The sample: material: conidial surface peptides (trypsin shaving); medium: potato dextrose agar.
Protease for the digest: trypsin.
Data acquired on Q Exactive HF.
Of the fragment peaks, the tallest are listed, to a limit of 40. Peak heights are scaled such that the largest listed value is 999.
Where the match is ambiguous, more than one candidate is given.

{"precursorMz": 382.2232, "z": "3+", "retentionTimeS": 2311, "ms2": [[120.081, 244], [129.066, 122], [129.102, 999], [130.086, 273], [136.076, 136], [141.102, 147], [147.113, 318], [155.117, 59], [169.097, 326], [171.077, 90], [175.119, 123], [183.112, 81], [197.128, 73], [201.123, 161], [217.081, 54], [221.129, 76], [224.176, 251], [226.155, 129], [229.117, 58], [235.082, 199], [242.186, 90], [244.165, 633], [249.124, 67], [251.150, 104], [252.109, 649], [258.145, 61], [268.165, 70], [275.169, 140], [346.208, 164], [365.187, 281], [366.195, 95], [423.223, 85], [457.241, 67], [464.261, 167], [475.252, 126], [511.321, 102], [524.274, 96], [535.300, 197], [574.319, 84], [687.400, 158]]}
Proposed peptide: TDLKLVEAGAK
Probability correct: 0.99
Modified residues: none
Theoretical neutral mass: 1143.6499 Da
Precursor mass error: -1.9 ppm
Share of listed intensity explained: 38%
Bonds covered: 8 of 10
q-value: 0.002
Cleavage: one end was not made by the enzyme
Residues the ladder does not order: T1-D2, L3-K4
Explained peaks: 129.10 y(1)-H2O, 147.11 y(1), 130.09 y(1)-NH3, 464.26 b(9)^2, 346.21 y(4), 201.12 y(2)-NH3, 687.40 y(7), 275.17 y(3), 475.25 y(5), 574.32 y(6), 457.24 y(5)-H2O, 258.15 y(3)-NH3, 217.08 b(2)